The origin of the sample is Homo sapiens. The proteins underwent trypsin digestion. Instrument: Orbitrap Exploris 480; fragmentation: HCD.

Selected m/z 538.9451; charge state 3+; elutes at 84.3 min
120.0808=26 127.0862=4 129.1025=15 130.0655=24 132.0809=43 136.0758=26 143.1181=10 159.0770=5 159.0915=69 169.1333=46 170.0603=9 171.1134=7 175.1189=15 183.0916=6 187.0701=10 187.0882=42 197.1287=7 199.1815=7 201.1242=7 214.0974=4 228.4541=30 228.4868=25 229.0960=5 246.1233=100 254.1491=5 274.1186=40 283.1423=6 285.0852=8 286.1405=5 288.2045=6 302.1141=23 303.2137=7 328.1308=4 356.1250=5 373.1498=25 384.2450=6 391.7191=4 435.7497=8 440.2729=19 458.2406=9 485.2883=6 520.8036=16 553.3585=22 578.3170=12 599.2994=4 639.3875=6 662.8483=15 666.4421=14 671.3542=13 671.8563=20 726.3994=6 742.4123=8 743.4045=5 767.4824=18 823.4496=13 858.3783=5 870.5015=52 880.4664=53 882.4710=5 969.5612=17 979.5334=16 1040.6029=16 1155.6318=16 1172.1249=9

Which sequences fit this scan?
SWWDAVCTLIHRK [firm]

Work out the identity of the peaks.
{"303.2137": "y2", "440.2729": "y3", "553.3585": "y4", "666.4421": "y5", "767.4824": "y6", "384.2450": "y6++", "870.5015": "y7", "435.7497": "y7++", "969.5612": "y8", "485.2883": "y8++", "1040.6029": "y9", "520.8036": "y9++", "1155.6318": "y10", "578.3170": "y10++", "671.3542": "y11++", "274.1186": "b2", "129.1025": "y1-H2O", "662.8483": "y11-NH3++", "246.1233": "a2", "143.1181": "internal AV-CO", "159.0770": "internal DA-CO", "171.1134": "internal AV", "187.0701": "internal DA", "286.1405": "internal DAV", "302.1141": "internal WD", "373.1498": "internal WDA", "159.0915": "imm(W)", "671.8563": "y11++ iso1"}

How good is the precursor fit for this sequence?
Error in ppm: -0.1 (calculated m/z 538.9452).

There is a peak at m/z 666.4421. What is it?
At m/z 666.4421 the ion is y5, which denotes the last 5 residues (LIHRK), charge 1+.

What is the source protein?
RANBP2-like and GRIP domain-containing protein 1 (RGPD1, P0DJD0), residues 522 to 534 (shared; other genes: 6).